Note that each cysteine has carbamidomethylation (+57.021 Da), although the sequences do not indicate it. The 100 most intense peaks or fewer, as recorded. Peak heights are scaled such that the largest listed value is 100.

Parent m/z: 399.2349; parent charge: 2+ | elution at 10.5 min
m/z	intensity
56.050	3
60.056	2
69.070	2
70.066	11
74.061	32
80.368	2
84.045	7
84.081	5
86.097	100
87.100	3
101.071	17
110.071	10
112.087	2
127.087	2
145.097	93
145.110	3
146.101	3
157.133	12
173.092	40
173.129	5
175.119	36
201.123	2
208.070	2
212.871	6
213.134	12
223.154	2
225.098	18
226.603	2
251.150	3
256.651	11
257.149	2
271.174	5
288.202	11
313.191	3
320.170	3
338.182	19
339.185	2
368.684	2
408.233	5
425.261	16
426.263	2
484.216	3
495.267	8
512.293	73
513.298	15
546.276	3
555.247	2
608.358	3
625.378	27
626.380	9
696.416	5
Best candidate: TAISHIR 0.95
Molecular formula: C34H60N12O10 | Calculated mass: 796.4555 Da | Intensity explained: 85% | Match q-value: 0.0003
Peak identities: a1 (74.061); imm. L/I (86.097); imm. L/I iso1 (87.100); imm. H (110.071); imm. R-17 (112.087); a2 (145.097); a2 iso1 (146.101); b2 (173.092); int(IS-28) (173.129); y1 (175.119); int(IS) (201.123); int(HI-28) (223.154); int(SH) (225.098); int(HI) (251.150); y4^2 (256.651); y2-17 (271.174); y2 (288.202); y5^2 (313.191); int(ISH-18) (320.170); int(ISH) (338.182); int(ISH) iso1 (339.185); y3-17 (408.233); y3 (425.261); y3 iso1 (426.263); y4-17 (495.267); y4 (512.293); y4 iso1 (513.298); y5-17 (608.358); y5 (625.378); y5 iso1 (626.380); y6 (696.416)

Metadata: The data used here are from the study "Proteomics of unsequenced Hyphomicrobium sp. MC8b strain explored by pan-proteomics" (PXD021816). The sample material stems from Hyphomicrobium sp. MC8b. Conditions of this sample: strain: MC8b; material: cells; medium: mineral minimal medium; time: exponential phase; genome: PRJEB40967. Proteolysis was carried out with trypsin. The peptides were measured on Q Exactive HF.